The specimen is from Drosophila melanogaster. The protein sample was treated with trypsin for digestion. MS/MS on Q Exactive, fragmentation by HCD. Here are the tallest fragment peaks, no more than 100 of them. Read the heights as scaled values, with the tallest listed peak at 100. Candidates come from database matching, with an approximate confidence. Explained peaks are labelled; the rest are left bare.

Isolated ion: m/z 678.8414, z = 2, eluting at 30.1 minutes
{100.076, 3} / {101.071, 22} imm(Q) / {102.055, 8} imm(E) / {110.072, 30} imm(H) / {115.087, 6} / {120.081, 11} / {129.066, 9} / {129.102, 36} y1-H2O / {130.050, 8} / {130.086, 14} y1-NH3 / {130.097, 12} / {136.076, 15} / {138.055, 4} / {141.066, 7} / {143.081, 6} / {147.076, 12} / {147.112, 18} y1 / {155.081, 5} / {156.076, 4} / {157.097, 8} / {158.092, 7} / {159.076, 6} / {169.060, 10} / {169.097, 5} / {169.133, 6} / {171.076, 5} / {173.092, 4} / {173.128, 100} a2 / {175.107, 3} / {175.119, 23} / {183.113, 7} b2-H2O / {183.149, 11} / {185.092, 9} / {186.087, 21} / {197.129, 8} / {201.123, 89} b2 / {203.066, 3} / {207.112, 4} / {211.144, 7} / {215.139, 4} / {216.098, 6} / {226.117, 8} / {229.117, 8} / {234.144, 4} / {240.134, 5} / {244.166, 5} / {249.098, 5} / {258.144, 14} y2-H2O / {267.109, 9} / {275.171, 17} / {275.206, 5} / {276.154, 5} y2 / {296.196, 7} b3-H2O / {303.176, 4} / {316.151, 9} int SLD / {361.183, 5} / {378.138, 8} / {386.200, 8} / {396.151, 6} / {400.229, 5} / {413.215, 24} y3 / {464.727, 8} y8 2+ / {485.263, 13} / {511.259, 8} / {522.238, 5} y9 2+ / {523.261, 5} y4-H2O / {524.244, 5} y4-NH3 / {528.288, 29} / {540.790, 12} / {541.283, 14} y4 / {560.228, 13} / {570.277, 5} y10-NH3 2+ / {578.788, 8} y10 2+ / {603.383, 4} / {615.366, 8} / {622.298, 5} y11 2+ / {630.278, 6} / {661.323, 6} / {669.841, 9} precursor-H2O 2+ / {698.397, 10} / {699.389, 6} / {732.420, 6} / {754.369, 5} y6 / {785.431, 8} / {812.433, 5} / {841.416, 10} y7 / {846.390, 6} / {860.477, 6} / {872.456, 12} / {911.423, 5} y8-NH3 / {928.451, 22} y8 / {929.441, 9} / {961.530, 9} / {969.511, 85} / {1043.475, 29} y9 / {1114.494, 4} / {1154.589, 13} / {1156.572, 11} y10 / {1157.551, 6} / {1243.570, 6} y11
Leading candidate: LSLDSSNVQHEK 99%
Modified residues: none | Elemental formula: C56H93N17O22 | Calculated monoisotopic mass: 1355.6681 Da | Intensity explained: 46% | Bonds covered: 10 of 11 | Neutral mass: 1355.668 Da | Stretches of unproven order: N7-V8